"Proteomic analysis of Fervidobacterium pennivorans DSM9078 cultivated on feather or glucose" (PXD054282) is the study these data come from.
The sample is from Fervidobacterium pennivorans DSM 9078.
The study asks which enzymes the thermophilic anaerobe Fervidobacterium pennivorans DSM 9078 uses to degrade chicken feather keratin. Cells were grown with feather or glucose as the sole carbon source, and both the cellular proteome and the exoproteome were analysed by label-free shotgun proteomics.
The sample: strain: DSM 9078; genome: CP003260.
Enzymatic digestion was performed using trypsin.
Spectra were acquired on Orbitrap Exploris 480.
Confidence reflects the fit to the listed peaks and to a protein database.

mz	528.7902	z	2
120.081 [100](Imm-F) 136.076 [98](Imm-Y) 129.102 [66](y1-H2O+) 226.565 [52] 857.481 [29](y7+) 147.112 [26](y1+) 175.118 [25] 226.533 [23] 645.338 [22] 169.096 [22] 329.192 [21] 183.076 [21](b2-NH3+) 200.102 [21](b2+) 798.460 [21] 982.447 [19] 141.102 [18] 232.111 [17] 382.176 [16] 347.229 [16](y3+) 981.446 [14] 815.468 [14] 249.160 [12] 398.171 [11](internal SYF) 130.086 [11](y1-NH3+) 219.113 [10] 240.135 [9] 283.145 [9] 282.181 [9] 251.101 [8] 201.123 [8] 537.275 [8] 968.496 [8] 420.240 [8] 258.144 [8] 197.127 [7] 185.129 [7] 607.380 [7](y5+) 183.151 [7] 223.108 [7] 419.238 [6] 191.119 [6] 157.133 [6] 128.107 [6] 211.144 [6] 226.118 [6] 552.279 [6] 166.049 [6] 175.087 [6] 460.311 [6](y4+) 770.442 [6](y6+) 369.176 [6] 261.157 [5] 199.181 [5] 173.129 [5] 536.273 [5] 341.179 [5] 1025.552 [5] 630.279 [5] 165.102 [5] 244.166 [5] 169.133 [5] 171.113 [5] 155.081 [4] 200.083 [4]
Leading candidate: AQSYFLSIK
Estimated confidence: 99%
Elemental formula: C50H77N11O14
Error: +0.7 ppm
Share of listed intensity explained: 44%
Backbone bonds with an ion: 6 of 8
Protein: TIGR00153 family protein (Ferpe_1754, H9UE64)
Taxon: Fervidobacterium pennivorans
Precursor neutral mass: 1055.566 Da